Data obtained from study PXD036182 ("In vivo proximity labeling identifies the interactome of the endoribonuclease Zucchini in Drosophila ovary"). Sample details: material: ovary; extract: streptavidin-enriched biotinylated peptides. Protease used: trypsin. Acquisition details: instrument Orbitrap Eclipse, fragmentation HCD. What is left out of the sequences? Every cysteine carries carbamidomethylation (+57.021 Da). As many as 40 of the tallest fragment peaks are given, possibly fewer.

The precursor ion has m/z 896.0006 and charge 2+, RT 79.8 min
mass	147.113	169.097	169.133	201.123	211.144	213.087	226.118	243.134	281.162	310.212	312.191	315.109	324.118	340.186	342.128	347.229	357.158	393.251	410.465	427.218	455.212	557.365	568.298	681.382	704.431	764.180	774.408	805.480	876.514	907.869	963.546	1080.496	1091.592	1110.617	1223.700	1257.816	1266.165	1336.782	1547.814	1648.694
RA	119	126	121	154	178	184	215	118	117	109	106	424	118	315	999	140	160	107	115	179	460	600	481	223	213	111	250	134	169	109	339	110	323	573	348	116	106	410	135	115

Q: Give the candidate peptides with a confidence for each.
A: DPQ(deam)ILLFSATFPLTVK
ID confidence: 0.99

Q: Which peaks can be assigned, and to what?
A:
y1: 147.113
y3: 347.229
y5: 557.365
y6: 704.431
y7: 805.480
y8: 876.514
y9: 963.546
y10: 1110.617
y11: 1223.700
y12: 1336.782
b2: 213.087
b3: 342.128
b4: 455.212
b5: 568.298
b6: 681.382
b3-H2O: 324.118
a4: 427.218
int(TV): 201.123
int(PL): 211.144
int(Q(deam)I): 243.134
int(PLT): 312.191
int(PQ(deam)I): 340.186

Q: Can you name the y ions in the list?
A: y1, y3, y5, y6, y7, y8, y9, y10, y11 and y12.

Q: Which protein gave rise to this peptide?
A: ATP-dependent RNA helicase me31b (me31B, P23128), residues 231 to 246.